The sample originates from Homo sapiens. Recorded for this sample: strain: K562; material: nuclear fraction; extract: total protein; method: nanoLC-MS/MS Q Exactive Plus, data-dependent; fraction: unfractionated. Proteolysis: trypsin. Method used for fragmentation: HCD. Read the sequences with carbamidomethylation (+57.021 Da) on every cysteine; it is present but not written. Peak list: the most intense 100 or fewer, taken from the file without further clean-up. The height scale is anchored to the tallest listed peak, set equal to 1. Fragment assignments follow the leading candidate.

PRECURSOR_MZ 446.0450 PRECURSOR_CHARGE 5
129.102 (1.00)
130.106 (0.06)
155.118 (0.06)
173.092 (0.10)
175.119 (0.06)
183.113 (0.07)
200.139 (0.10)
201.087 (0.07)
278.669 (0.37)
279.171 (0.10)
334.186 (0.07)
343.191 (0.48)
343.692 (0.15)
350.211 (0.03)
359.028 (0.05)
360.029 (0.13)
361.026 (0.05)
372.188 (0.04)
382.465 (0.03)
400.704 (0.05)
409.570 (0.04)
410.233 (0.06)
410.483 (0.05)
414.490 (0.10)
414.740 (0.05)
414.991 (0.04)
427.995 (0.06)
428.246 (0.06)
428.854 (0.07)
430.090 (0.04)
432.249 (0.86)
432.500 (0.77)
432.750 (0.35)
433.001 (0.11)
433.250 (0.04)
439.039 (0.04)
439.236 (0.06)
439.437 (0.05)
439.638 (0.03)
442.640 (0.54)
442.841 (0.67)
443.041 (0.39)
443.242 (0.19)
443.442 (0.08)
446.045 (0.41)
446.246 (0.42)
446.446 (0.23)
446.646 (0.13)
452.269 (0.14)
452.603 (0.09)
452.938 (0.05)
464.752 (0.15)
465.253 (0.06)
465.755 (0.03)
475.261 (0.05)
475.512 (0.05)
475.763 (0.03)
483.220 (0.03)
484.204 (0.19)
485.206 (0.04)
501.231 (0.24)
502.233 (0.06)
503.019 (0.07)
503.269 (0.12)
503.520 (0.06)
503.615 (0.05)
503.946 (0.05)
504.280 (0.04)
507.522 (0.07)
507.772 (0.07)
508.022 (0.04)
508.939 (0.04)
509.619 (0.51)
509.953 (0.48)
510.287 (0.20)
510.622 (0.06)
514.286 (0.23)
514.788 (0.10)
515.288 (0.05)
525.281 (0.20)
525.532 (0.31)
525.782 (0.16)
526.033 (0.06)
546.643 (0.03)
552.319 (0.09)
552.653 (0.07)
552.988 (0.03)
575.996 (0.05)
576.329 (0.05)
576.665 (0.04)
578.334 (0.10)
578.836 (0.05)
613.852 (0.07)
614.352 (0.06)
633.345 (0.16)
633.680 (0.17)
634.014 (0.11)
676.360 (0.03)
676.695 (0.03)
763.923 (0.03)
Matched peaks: 175.119 [y(1) +R] | 278.669 [y(4)(2+) +PQR] | 343.191 [y(5)(2+) +E] | 400.704 [y(6)(2+) +D] | 464.752 [y(7)(2+) +K] | 514.286 [y(8)(2+) +V] | 578.334 [y(9)(2+) +K] | 613.852 [y(10)(2+) +A] | 409.570 [y(10)(3+)] | 452.269 [y(11)(3+) +K] | 763.923 [y(13)(2+) +GD] | 509.619 [y(13)(3+)] | 552.319 [y(14)(3+) +K] | 575.996 [y(15)(3+) +A] | 633.345 [y(17)(3+) +GD] | 676.360 [y(18)(3+) +E] | 200.139 [b(2) +KA] | 501.231 [b(5) +EGD] | 334.186 [y(5)-H2O(2+)] | 183.113 [b(2)-NH3] | 483.220 [b(5)-H2O] | 484.204 [b(5)-NH3] | 442.640 [prec-NH3(5+)] | 446.045 [prec(5+)] | 372.188 [internal GDAK] | 279.171 [y(4)(2+) isotope] | 343.692 [y(5)(2+) isotope] | 442.841 [prec-NH3(5+) isotope] | 443.041 [prec-NH3(5+) 2nd isotope] | 443.242 [prec-NH3(5+) 3rd isotope] | 446.246 [prec(5+) isotope] | 446.446 [prec(5+) 2nd isotope] | 446.646 [prec(5+) 3rd isotope] | 452.603 [y(11)(3+) isotope] | 452.938 [y(11)(3+) 2nd isotope] | 465.253 [y(7)(2+) isotope] | 465.755 [y(7)(2+) 2nd isotope] | 485.206 [b(5)-NH3 isotope] | 502.233 [b(5) isotope] | 509.953 [y(13)(3+) isotope] | 510.287 [y(13)(3+) 2nd isotope] | 510.622 [y(13)(3+) 3rd isotope] | 514.788 [y(8)(2+) isotope] | 515.288 [y(8)(2+) 2nd isotope] | 552.653 [y(14)(3+) isotope] | 552.988 [y(14)(3+) 2nd isotope] | 576.329 [y(15)(3+) isotope] | 576.665 [y(15)(3+) 2nd isotope] | 578.836 [y(9)(2+) isotope] | 614.352 [y(10)(2+) isotope] | 633.680 [y(17)(3+) isotope] | 634.014 [y(17)(3+) 2nd isotope] | 676.695 [y(18)(3+) isotope]
Best hit: KAEGDAKGDKAKVKDEPQRR
Certainty: 99%
Mods: none
Theoretical neutral mass: 2225.1876 Da
Share of listed intensity explained: 58%
Bonds covered: 14 of 19
From protein: Non-histone chromosomal protein HMG-17 (HMGN2, P05204)
Residues: 5-24
Protein's organism: Homo sapiens
Precursor neutral mass: 2225.189 Da